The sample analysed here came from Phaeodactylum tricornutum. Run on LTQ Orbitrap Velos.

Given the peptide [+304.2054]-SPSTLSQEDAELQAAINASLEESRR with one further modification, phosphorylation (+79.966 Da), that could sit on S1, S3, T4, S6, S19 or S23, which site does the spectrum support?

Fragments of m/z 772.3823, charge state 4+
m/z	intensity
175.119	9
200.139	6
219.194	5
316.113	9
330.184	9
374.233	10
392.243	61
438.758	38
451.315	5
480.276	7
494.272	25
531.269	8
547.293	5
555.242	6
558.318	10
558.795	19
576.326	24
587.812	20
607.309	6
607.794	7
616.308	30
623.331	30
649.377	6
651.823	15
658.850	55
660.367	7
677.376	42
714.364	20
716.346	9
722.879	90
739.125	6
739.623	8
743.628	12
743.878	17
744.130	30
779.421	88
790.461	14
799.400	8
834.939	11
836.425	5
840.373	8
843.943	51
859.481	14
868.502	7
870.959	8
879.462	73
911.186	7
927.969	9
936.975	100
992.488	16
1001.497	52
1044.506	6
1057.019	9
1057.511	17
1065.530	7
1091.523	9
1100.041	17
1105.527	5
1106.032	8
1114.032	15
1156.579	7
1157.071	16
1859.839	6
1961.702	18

Modification site S6, peptide [+304.2054]-SPSTLS[+79.9663]QEDAELQAAINASLEESRR. The modification must be on S6, not on T4, to fit b4 at 677.376 and b5 at 790.461. Fits S6, not S3: b3 at 576.326, b4 at 677.376 and b5 at 790.461. The observation of b1 at 392.243, b3 at 576.326 and b4 at 677.376 is consistent with S6 and inconsistent with S1.

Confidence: 99%
Peak annotations: 175.119 = y1; 316.113 = internal-EDA; 392.243 = b1; 531.269 = y9(2+); 547.293 = y4; 558.318 = b3-H2O; 576.326 = b3; 587.812 = y10(2+); 623.331 = y11(2+); 649.377 = a4; 658.850 = y12(2+); 677.376 = b4; 714.364 = y13-NH3(2+); 722.879 = y13(2+); 779.421 = y14(2+); 790.461 = b5; 834.939 = y15-H2O(2+); 843.943 = y15(2+); 859.481 = b6-H3PO4; 879.462 = y16(2+); 927.969 = y17-H2O(2+); 936.975 = y17(2+); 992.488 = y18-H2O(2+); 1001.497 = y18(2+); 1044.506 = y9-NH3; 1057.019 = y19-NH3(2+); 1057.511 = y19-NH3(2+) 13C; 1065.530 = y19(2+); 1100.041 = y20-H3PO4(2+)